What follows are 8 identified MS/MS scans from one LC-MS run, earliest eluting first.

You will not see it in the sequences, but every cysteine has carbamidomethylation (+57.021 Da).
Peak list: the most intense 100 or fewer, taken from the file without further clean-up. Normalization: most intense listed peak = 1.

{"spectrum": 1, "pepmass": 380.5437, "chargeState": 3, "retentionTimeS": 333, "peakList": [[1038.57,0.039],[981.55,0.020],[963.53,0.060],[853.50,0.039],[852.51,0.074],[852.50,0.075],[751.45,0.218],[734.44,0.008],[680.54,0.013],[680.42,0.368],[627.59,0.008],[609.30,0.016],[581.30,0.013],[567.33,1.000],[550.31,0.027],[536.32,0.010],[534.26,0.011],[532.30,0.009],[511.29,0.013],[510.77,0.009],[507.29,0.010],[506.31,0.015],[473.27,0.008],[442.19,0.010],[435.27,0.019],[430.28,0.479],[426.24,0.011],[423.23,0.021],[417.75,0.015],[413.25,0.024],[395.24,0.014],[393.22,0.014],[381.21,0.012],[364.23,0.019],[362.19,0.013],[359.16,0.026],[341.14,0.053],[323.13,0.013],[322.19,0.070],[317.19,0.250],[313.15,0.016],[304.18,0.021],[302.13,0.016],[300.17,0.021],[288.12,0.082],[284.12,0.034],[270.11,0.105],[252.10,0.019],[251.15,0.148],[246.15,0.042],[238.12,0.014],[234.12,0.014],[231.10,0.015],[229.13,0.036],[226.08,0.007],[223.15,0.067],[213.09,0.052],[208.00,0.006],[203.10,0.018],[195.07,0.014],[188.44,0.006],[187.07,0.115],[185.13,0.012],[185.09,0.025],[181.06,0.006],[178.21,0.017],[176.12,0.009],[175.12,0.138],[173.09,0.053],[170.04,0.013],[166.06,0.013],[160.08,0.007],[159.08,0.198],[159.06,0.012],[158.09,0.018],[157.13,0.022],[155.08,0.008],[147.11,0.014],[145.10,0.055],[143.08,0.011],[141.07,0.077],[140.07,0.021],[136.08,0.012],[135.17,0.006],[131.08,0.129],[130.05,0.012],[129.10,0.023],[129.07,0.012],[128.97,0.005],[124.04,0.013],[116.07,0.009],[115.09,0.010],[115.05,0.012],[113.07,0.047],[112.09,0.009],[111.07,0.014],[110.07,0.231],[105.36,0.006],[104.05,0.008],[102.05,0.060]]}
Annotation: 175.12 y1 | 246.15 y2 | 317.19 y3 | 430.28 y4 | 567.33 y5 | 680.42 y6 | 751.45 y7 | 852.51 y8 | 981.55 y9 | 1038.57 y10 | 159.08 b2 | 288.12 b3 | 158.09 y1-NH3 | 229.13 y2-NH3 | 300.17 y3-NH3 | 413.25 y4-NH3 | 550.31 y5-NH3 | 417.75 y8-H2O(2+) | 963.53 y9-H2O | 141.07 b2-H2O | 270.11 b3-H2O | 442.19 b5-H2O | 131.08 a2 | 115.09 internal AA-CO | 143.08 internal AA | 145.10 internal TA-CO | 155.08 internal TA-H2O | 157.13 internal AL-CO | 173.09 internal TA | 185.13 internal AL | 187.07 internal GE | 203.10 internal ET-CO | 213.09 internal ET-H2O | 223.15 internal LH-CO | 231.10 internal ET | 251.15 internal LH | 284.12 internal ETA-H2O | 302.13 internal ETA | 322.19 internal ALH | 359.16 internal GETA | 364.23 internal LHL | 393.22 internal HLAA | 423.23 internal TALH | 435.27 internal ALHL | 102.05 imm. E | 110.07 imm. H | 112.09 imm. R-NH3 | 111.07 imm. H M+1 | 160.08 b2 M+1 | 176.12 y1 M+1
Peptide call: TGETALHLAAR
Probability correct: 0.99
Mods: none | Cleavages seen: 10 of 10 | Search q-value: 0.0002 | Measured neutral mass: 1138.609 Da

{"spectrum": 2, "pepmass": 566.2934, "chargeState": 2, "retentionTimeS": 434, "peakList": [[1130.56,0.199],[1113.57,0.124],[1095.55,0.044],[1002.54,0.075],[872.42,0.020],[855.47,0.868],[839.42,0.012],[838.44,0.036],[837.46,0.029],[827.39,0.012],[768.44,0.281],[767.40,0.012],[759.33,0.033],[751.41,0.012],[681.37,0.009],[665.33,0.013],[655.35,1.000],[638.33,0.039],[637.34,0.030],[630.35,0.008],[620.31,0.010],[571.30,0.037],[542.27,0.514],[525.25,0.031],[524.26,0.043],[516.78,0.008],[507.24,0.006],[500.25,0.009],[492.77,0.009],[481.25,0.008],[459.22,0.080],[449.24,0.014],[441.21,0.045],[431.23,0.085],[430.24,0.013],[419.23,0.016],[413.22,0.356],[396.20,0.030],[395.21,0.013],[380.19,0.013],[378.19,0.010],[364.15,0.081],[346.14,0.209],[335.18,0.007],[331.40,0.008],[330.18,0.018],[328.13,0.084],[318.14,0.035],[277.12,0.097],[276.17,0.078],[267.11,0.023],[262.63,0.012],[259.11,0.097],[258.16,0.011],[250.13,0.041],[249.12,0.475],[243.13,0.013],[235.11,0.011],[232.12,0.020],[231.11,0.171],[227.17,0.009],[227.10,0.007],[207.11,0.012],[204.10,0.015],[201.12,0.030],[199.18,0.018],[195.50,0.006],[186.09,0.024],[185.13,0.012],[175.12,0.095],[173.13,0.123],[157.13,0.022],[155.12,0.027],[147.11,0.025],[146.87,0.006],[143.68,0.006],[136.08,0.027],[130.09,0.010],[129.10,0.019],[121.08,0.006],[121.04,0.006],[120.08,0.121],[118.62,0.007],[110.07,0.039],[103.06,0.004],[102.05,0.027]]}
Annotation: 175.12 y1 | 276.17 y2 | 413.22 y3 | 542.27 y4 | 655.35 y5 | 768.44 y6 | 855.47 y7 | 1002.54 y8 | 277.12 b2 | 364.15 b3 | 258.16 y2-H2O | 395.21 y3-H2O | 396.20 y3-NH3 | 524.26 y4-H2O | 525.25 y4-NH3 | 262.63 y4-H2O(2+) | 637.34 y5-H2O | 751.41 y6-NH3 | 837.46 y7-H2O | 838.44 y7-NH3 | 419.23 y7-H2O(2+) | 492.77 y8-H2O(2+) | 259.11 b2-H2O | 346.14 b3-H2O | 459.22 b4-H2O | 102.05 a1 | 249.12 a2 | 173.13 internal SI-CO | 199.18 internal II-CO | 201.12 internal SI | 207.11 internal FS-CO | 227.17 internal II | 235.11 internal FS | 243.13 internal IE | 267.11 internal EH | 380.19 internal IEH | 110.07 imm. H | 120.08 imm. F | 103.06 a1 M+1 | 121.08 imm. F M+1 | 250.13 a2 M+1
Peptide call: EFSIIEHTR
Probability correct: 0.99
Mods: none | Cleavages seen: 8 of 8 | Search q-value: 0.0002 | Measured neutral mass: 1130.572 Da

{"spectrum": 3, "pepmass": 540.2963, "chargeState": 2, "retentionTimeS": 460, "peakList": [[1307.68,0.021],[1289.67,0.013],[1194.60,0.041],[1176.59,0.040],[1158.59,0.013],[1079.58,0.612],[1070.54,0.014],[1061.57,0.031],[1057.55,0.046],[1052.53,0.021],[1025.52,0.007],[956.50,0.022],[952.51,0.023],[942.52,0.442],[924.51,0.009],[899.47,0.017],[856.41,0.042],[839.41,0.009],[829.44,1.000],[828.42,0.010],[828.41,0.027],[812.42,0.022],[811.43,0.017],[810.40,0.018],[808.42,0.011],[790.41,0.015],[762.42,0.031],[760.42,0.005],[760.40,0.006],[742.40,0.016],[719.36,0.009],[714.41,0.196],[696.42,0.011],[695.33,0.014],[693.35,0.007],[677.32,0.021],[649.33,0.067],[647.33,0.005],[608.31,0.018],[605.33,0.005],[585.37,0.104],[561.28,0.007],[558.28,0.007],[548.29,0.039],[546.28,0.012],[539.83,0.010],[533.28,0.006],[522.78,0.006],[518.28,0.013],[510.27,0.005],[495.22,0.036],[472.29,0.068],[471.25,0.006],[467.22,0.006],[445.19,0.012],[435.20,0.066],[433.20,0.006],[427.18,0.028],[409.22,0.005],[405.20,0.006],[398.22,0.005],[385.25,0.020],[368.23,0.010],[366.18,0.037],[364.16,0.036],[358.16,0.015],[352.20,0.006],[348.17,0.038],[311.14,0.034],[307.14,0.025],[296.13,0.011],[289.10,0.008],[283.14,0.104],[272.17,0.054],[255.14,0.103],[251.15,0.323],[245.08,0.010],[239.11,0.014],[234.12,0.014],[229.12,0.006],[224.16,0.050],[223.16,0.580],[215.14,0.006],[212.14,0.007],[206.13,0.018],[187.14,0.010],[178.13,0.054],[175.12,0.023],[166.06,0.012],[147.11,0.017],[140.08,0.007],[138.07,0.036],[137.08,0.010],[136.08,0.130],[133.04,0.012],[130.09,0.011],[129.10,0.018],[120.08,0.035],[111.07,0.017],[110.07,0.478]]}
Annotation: 175.12 y1 | 272.17 y2 | 385.25 y3 | 472.29 y4 | 585.37 y5 | 714.41 y6 | 829.44 y7 | 942.52 y8 | 251.15 b2 | 366.18 b3 | 495.22 b4 | 608.31 b5 | 695.33 b6 | 808.42 b7 | 255.14 y2-NH3 | 368.23 y3-NH3 | 811.43 y7-H2O | 812.42 y7-NH3 | 924.51 y8-H2O | 677.32 b6-H2O | 790.41 b7-H2O | 223.16 a2 | 467.22 a4 | 1079.58 p | 229.12 internal ID | 245.08 internal DE | 358.16 internal IDE | 471.25 internal IDEL | 110.07 imm. H | 111.07 imm. H M+1 | 224.16 a2 M+1
Peptide call: HIDELSLPR
Probability correct: 0.99
Mods: none | Cleavages seen: 8 of 8 | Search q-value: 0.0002 | Measured neutral mass: 1078.578 Da
Looks chimeric with: YFLHTGHLTIAGCK (3+), giving 147.11 y1 | 307.14 y2 | 311.14 b2 | 364.16 y3 | 435.20 y4 | 548.29 y5 | 561.28 b4 | 649.33 y6 | 762.42 y7 | 856.41 b7 | 899.47 y8 | 956.50 y9 | 1057.55 y10 | 1070.54 b9 | 1194.60 y11 | 1307.68 y12

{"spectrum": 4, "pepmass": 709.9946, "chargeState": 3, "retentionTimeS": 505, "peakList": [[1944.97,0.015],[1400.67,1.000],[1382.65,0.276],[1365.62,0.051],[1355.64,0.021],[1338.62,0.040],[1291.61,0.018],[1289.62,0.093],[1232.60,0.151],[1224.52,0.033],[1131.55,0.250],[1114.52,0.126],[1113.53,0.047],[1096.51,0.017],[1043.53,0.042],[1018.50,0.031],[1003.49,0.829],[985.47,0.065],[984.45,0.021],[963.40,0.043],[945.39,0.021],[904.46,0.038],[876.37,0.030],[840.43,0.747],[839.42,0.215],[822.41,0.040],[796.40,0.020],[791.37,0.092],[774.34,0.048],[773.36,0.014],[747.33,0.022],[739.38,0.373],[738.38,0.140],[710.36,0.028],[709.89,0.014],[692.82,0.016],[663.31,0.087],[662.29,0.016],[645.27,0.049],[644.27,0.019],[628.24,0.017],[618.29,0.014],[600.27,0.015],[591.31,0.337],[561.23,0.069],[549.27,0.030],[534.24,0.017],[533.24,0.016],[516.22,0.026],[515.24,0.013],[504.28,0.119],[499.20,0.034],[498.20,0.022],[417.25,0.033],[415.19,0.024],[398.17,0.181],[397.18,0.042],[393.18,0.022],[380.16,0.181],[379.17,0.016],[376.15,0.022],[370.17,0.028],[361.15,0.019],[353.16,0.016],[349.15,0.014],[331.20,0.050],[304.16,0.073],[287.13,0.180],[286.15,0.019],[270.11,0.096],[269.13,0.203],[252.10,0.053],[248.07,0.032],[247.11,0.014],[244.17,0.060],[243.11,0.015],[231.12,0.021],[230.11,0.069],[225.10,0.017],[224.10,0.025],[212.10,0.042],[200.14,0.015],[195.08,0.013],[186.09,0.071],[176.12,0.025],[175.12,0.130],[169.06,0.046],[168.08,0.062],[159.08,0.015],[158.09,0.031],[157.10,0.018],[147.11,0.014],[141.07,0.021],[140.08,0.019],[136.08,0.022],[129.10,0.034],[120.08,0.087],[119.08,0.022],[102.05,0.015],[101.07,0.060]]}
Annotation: 147.11 y1 | 244.17 y2 | 331.20 y3 | 549.27 y5 | 663.31 y6 | 791.37 y7 | 904.46 y8 | 1018.50 y9 | 248.07 b2 | 361.15 b3 | 618.29 b5 | 747.33 b6 | 876.37 b7 | 963.40 b8 | 1224.52 b10 | 129.10 y1-H2O | 157.10 y3-H2O(2+) | 773.36 y7-H2O | 774.34 y7-NH3 | 600.27 b5-H2O | 945.39 b8-H2O | 101.07 imm. Q | 102.05 imm. E | 120.08 imm. F
Peptide call: SCLKEEESFNIQNSMSPK
Probability correct: 0.90
Mods: only the fixed ones | Cleavages seen: 14 of 17 | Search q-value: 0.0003 | Measured neutral mass: 2126.962 Da

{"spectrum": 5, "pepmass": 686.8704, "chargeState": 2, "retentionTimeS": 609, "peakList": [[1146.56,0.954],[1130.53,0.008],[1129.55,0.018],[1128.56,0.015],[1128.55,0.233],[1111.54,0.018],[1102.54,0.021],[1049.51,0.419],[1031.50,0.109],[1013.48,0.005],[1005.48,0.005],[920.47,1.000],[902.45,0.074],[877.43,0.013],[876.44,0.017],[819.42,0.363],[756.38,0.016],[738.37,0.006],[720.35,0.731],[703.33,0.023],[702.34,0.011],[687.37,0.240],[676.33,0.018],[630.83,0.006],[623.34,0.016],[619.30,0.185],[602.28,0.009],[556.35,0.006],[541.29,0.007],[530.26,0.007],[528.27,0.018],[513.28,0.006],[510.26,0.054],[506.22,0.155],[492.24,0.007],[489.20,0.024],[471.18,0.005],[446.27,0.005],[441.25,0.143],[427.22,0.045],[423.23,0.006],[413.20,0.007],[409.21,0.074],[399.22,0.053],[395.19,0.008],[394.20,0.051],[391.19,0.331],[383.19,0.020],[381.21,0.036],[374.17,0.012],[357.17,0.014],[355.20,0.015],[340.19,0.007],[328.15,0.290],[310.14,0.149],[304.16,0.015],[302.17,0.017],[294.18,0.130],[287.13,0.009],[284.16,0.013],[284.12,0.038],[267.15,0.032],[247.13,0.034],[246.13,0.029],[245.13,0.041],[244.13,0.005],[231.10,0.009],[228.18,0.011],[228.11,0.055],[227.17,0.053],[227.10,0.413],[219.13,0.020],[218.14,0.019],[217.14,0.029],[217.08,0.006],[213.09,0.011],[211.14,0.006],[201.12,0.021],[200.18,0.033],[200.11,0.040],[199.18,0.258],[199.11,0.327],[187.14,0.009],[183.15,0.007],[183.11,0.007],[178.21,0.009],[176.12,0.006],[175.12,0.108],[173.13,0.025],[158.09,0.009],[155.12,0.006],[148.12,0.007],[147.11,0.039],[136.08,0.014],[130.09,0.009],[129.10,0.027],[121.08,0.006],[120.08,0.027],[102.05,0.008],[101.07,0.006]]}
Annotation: 175.12 y1 | 304.16 y2 | 391.19 y3 | 506.22 y4 | 619.30 y5 | 720.35 y6 | 819.42 y7 | 920.47 y8 | 1049.51 y9 | 1146.56 y10 | 227.17 b2 | 158.09 y1-NH3 | 287.13 y2-NH3 | 374.17 y3-NH3 | 489.20 y4-NH3 | 602.28 y5-NH3 | 702.34 y6-H2O | 703.33 y6-NH3 | 902.45 y8-H2O | 1031.50 y9-H2O | 1128.55 y10-H2O | 199.18 a2 | 173.13 internal TV-CO | 183.11 internal TV-H2O | 183.15 internal LP-CO | 199.11 internal PE-CO | 201.12 internal TV | 211.14 internal LP | 213.09 internal ET-H2O | 217.08 internal SE | 227.10 internal PE | 231.10 internal ET | 284.16 internal TVT-H2O | 302.17 internal TVT | 310.14 internal PET-H2O | 328.15 internal PET | 340.19 internal LPE | 427.22 internal PETV | 102.05 imm. E | 176.12 y1 M+1 | 200.11 internal PE-CO M+1 | 200.18 a2 M+1 | 228.11 internal PE M+1 | 228.18 b2 M+1 | 1129.55 y10-H2O M+1
Peptide call: LLPETVTIDSER
Probability correct: 0.99
Mods: none | Cleavages seen: 10 of 11 | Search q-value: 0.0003 | Measured neutral mass: 1371.726 Da

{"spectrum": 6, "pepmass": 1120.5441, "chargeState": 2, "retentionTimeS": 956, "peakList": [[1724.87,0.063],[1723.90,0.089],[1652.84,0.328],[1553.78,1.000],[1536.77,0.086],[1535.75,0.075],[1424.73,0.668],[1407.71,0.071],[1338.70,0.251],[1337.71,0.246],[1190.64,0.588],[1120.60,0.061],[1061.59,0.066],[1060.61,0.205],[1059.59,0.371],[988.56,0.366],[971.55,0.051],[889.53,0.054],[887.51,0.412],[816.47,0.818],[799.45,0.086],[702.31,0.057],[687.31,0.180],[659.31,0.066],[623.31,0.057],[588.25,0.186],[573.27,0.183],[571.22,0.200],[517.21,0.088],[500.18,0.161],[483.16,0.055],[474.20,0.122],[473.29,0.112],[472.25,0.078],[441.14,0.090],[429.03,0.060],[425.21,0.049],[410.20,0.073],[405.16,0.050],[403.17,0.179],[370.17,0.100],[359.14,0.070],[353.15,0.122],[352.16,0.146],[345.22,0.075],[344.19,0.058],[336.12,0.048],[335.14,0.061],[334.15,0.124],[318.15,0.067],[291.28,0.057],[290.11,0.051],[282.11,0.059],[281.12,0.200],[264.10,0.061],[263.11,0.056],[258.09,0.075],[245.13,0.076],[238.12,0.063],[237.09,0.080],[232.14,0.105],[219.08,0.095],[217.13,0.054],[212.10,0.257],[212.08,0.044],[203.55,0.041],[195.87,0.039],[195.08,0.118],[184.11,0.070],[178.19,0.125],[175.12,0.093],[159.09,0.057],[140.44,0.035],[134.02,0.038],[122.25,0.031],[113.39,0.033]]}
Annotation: 175.12 y1 | 232.14 y2 | 345.22 y3 | 473.29 y4 | 816.47 y7 | 887.51 y8 | 988.56 y9 | 1059.59 y10 | 1190.64 y11 | 1337.71 y12 | 1424.73 y13 | 1553.78 y14 | 1652.84 y15 | 1723.90 y16 | 212.10 b2 | 370.17 b4 | 517.21 b5 | 588.25 b6 | 687.31 b7 | 799.45 y7-NH3 | 1407.71 y13-NH3 | 1535.75 y14-H2O | 195.08 b2-NH3 | 281.12 b3-H2O | 282.11 b3-NH3 | 352.16 b4-H2O | 353.15 b4-NH3 | 500.18 b5-NH3 | 571.22 b6-NH3 | 623.31 b7-CH4SO | 184.11 a2 | 659.31 a7 | 217.13 internal PF-CO | 219.08 internal AM(ox) | 245.13 internal PF | 290.11 internal AM(ox)A | 403.17 internal PSAM(ox) | 472.25 internal PFVQ | 474.20 internal PSAM(ox)A | 573.27 internal PSAM(ox)AV
Peptide call: NPSAM(ox)AVESFMATAPFVQIGR
Probability correct: 0.99
Mods: oxidation on M5 | Cleavages seen: 16 of 20 | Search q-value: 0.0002 | Measured neutral mass: 2239.074 Da

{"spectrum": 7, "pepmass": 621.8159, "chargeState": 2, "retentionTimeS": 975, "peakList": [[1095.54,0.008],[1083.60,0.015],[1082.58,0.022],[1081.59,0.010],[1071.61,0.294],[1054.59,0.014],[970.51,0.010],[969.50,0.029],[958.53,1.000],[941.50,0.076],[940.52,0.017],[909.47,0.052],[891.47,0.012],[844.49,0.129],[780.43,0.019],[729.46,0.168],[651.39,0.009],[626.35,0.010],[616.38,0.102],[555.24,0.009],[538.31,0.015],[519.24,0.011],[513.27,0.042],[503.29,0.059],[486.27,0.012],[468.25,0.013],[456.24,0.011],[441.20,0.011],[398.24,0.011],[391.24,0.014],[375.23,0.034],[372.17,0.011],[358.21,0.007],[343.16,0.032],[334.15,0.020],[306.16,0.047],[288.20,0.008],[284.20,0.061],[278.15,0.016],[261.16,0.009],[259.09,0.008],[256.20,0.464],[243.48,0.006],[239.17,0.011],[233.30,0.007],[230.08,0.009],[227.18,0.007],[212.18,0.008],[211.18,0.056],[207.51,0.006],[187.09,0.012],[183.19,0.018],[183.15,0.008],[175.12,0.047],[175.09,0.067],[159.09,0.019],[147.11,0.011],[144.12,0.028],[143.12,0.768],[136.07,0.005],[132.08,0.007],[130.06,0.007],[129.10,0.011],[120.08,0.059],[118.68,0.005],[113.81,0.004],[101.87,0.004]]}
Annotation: 147.11 y1 | 278.15 y2 | 391.24 y3 | 538.31 y4 | 651.39 y5 | 780.43 y6 | 909.47 y7 | 334.15 b2 | 129.10 y1-H2O | 891.47 y7-H2O | 306.16 a2 | 120.08 imm. F | 159.09 imm. W
Peptide call: FWEELFLMK
Probability correct: 0.90
Mods: none | Cleavages seen: 7 of 8 | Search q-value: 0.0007 | Measured neutral mass: 1241.617 Da

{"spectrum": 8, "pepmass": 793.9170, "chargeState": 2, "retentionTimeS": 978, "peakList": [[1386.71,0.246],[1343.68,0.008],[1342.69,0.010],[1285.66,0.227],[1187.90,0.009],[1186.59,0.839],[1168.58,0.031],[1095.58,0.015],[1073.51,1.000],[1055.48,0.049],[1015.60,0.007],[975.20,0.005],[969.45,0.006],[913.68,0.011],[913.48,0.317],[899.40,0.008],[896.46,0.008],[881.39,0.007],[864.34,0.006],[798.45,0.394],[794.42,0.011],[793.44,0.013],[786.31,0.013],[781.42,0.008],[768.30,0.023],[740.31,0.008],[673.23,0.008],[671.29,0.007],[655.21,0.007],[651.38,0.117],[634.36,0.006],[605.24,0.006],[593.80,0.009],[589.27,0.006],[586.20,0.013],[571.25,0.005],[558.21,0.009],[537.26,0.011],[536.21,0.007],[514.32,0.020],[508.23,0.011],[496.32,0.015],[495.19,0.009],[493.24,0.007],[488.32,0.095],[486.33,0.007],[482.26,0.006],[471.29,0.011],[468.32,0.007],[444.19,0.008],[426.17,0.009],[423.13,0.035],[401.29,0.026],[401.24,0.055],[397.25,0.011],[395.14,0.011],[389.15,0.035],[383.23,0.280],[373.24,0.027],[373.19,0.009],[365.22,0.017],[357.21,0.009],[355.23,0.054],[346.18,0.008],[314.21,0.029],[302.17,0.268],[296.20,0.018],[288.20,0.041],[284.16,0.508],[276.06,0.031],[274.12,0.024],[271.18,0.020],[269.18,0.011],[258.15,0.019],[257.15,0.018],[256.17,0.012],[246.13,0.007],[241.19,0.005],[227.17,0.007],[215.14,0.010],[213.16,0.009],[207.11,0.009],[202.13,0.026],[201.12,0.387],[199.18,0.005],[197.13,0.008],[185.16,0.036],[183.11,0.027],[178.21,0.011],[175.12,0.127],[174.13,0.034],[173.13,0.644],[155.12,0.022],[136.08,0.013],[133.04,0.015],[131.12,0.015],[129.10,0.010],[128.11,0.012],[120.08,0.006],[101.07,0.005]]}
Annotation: 175.12 y1 | 288.20 y2 | 401.29 y3 | 488.32 y4 | 651.38 y5 | 798.45 y6 | 913.48 y7 | 1073.51 y8 | 537.26 y8(2+) | 1186.59 y9 | 593.80 y9(2+) | 1285.66 y10 | 1386.71 y11 | 201.12 b2 | 302.17 b3 | 401.24 b4 | 514.32 b5 | 271.18 y2-NH3 | 471.29 y4-NH3 | 781.42 y6-NH3 | 896.46 y7-NH3 | 1168.58 y9-H2O | 183.11 b2-H2O | 284.16 b3-H2O | 383.23 b4-H2O | 496.32 b5-H2O | 173.13 a2 | 373.24 a4 | 486.33 a5 | 185.16 internal VI-CO | 197.13 internal IT-H2O | 199.18 internal LI-CO | 213.16 internal VI | 215.14 internal IT | 227.17 internal LI | 246.13 internal IC-CO | 274.12 internal IC | 276.06 internal CD | 296.20 internal ITV-H2O | 314.21 internal ITV | 373.19 internal VIC | 389.15 internal ICD | 423.13 internal CDF | 586.20 internal CDFY | 120.08 imm. F | 133.04 imm. C(cam) | 136.08 imm. Y | 174.13 a2 M+1 | 202.13 b2 M+1
Peptide call: SITVICDFYSLIR
Probability correct: 0.99
Mods: only the fixed ones | Cleavages seen: 11 of 12 | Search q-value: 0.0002 | Measured neutral mass: 1585.819 Da

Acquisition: The proteins underwent trypsin digestion. Instrument | Orbitrap Fusion Lumos.